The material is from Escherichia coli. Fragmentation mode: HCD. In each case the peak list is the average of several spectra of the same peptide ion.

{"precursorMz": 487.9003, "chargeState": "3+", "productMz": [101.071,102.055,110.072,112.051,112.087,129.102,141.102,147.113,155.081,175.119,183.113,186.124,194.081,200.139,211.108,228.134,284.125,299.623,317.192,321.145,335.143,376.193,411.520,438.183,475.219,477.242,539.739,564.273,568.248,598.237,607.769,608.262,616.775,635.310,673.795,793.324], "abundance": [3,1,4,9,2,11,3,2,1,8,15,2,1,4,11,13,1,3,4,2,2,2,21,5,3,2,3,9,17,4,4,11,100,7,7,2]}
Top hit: LNPGERC(cam)ASTSNR
Reliability: 99%
Modified residues: carbamidomethylation on C7 | Explained intensity: 20% | Backbone bonds with an ion: 6 of 12 | Protein: 3-isopropylmalate dehydratase large subunit (leuC, P0A6A6) | Protein positions: 418-430 | Species: Escherichia coli | Residues whose order the peaks leave open: L1-N2, P3-C7, S11-N12
Annotation: immonium E 102.055, immonium R-NH3 112.087, y1 175.119, a2 200.139, b2-NH3 211.108, b2 228.134, y3 376.193, y4 477.242, y5 564.273, y6 635.310